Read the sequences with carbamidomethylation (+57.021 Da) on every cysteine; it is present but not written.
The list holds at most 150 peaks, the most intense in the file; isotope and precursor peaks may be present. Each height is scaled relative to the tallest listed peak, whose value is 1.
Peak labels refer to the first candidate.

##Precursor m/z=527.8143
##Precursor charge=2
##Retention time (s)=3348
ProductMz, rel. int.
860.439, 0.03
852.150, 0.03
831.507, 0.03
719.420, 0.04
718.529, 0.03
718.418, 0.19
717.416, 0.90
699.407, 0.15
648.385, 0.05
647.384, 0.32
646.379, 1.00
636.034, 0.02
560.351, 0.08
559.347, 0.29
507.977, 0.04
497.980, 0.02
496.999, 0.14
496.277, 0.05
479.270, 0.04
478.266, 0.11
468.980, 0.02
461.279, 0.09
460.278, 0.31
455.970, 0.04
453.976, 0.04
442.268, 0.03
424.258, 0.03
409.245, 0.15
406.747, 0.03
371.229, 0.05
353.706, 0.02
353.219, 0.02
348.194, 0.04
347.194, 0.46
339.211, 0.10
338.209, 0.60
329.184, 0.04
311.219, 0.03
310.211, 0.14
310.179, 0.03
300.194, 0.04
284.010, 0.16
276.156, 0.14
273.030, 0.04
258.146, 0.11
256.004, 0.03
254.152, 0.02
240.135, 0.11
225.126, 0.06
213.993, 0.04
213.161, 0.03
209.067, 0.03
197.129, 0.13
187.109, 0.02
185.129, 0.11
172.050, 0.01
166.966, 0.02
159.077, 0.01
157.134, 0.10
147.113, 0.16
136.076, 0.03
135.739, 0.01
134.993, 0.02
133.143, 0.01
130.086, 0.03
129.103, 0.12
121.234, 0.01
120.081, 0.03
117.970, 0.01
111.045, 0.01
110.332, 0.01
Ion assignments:
| m/z | ion |
|---|---|
| 129.103 | y1-H2O |
| 130.086 | y1-NH3 |
| 147.113 | y1 |
| 157.134 | int LA-CO |
| 159.077 | int AS |
| 185.129 | int LA |
| 187.109 | int SV |
| 197.129 | a2 |
| 213.161 | int VI |
| 225.126 | b2 |
| 258.146 | y2-H2O |
| 276.156 | y2 |
| 300.194 | int SVI |
| 310.211 | a3 |
| 329.184 | y3-H2O |
| 338.209 | b3 |
| 339.211 | b3 13C |
| 347.194 | y3 |
| 348.194 | y3 13C |
| 371.229 | int LASV |
| 406.747 | y8-H2O++ |
| 409.245 | b4 |
| 442.268 | y4-H2O |
| 460.278 | y4 |
| 461.279 | y4 13C |
| 478.266 | b5-H2O |
| 479.270 | b5-H2O 13C |
| 496.277 | b5 |
| 559.347 | y5 |
| 560.351 | y5 13C |
| 646.379 | y6 |
| 647.384 | y6 13C |
| 648.385 | y6 13C2 |
| 699.407 | y7-H2O |
| 717.416 | y7 |
| 718.418 | y7 13C |
| 719.420 | y7 13C2 |
Best candidate: [Gln->pyro-Glu]-QLLASVIAEK (confidence 99%)
Formula: C48H83N11O15
Precursor mass error: +6.7 ppm
Taxon: Homo sapiens
Stretches of unproven order: Q1-L2

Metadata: Organism: Homo sapiens. Peptide fragmentation: HCD.